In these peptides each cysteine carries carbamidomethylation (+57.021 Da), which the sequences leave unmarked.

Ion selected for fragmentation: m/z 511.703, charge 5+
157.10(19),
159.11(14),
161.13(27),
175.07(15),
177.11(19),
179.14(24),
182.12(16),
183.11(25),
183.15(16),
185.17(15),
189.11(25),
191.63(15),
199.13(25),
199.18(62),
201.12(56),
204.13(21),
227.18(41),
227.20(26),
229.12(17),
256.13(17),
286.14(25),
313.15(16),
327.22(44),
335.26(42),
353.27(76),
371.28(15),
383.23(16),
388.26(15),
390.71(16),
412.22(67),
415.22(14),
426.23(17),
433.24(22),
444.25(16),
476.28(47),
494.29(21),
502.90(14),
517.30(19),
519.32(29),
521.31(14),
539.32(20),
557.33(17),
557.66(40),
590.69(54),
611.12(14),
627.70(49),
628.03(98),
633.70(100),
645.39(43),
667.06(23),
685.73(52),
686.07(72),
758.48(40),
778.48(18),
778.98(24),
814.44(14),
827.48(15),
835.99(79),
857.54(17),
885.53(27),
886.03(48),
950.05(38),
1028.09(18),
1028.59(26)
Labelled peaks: {"a2": 199.18, "y2": 204.13, "b2": 227.18, "int. GVE": 286.14, "b4-H2O": 383.23, "y4": 388.26, "y5": 517.30, "y14+++": 519.32, "b6-H2O": 539.32, "b6": 557.33, "y15+++": 557.66, "y16+++": 590.69, "y17+++": 633.70, "y6": 645.39, "y19+++": 685.73, "y19+++ isotope": 686.07, "y7": 758.48, "y14++": 778.48, "y14++ isotope": 778.98, "y15-NH3++": 827.48, "y15++": 835.99, "y8": 857.54, "y16++": 885.53, "y16++ isotope": 886.03, "y17++": 950.05, "y19++": 1028.09, "y19++ isotope": 1028.59}
Sequence: ILSSVGVEVDAERLTKVIKELAGK
Confidence in the match: confident
Modifications: none
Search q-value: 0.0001
Precursor neutral mass: 2553.479 Da
Residues whose order the peaks leave open: S3-V5, A11-K16, L21-A22, G23-K24

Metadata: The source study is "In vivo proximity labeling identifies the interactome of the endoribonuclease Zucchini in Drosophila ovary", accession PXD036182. The specimen is from Drosophila melanogaster. Cleaved with trypsin. MS instrument: Orbitrap Eclipse | fragmentation: HCD.